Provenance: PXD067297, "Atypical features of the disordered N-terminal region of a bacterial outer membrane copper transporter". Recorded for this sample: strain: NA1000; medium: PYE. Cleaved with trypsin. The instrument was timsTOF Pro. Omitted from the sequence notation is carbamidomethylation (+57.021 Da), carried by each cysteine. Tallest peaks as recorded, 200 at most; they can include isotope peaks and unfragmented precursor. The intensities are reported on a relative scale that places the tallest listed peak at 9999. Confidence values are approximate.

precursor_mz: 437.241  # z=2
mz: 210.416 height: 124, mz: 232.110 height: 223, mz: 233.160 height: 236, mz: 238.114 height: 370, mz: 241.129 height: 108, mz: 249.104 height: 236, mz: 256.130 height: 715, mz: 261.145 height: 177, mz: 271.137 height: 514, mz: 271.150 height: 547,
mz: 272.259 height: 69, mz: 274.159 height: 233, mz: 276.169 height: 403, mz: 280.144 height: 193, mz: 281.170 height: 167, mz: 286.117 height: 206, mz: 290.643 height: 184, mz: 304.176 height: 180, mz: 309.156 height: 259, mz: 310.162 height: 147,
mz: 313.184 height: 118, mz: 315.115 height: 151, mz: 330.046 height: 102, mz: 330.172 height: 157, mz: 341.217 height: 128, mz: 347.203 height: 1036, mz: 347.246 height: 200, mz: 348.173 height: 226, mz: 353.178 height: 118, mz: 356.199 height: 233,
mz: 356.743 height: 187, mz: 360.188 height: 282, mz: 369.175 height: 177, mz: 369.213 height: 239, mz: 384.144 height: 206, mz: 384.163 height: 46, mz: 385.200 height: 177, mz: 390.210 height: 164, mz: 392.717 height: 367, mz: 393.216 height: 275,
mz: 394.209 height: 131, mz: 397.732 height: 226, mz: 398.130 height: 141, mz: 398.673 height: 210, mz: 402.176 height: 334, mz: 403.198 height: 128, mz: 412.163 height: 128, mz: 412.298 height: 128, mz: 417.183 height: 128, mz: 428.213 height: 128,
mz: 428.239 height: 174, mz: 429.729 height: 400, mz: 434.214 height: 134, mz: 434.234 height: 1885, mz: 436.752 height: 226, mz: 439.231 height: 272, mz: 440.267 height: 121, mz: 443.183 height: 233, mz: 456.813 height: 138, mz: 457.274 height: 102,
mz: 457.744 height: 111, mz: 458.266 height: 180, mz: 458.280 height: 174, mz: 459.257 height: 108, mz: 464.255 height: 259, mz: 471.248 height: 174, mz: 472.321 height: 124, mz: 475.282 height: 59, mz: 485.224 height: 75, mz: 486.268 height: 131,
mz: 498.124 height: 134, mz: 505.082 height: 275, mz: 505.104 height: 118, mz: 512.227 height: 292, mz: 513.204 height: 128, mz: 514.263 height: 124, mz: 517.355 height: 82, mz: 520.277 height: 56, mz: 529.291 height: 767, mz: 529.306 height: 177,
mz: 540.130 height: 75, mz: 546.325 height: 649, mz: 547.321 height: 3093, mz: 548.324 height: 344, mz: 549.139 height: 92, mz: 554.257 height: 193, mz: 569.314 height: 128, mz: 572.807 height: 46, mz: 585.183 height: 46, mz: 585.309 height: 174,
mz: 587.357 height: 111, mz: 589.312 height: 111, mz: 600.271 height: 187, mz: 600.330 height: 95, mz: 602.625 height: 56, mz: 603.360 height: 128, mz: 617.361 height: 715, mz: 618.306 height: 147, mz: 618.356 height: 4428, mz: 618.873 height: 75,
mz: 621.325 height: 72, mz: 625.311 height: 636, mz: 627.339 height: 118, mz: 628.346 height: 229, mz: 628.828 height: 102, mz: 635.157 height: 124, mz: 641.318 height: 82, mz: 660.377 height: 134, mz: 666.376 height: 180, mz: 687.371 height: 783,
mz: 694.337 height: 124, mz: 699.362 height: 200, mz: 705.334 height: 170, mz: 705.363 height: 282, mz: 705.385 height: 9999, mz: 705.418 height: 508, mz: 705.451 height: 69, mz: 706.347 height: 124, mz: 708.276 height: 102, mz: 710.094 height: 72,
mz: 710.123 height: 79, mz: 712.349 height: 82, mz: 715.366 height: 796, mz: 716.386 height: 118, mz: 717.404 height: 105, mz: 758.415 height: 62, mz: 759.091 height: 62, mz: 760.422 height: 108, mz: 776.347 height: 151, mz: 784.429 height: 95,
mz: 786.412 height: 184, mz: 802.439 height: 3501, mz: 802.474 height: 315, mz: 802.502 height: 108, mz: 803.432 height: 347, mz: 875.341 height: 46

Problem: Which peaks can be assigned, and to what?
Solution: 276.17 is y2, 347.20 is y3, 434.23 is y4, 547.32 is y5, 274.16 is y5 2+, 618.36 is y6, 705.39 is y7, 802.44 is y8, 256.13 is b3, 699.36 is b8, 330.17 is y3-NH3, 529.31 is y5-H2O, 687.37 is y7-H2O, 784.43 is y8-H2O, 392.72 is y8-H2O 2+, 238.11 is b3-H2O, 309.16 is b4-H2O, 428.24 is parent-H2O 2+, 369.21 is int(PSAL), 393.22 is y8-H2O 2+ 13C, 548.32 is y5 13C

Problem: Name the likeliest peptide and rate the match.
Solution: APSALSATR
Confidence in the match: very strong, 99%
Close rivals: nothing close

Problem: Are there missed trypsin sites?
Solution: Missed cleavages: none.

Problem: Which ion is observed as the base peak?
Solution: The ion at m/z 705.385 is y7, corresponding to the last 7 residues (SALSATR), charge 1+.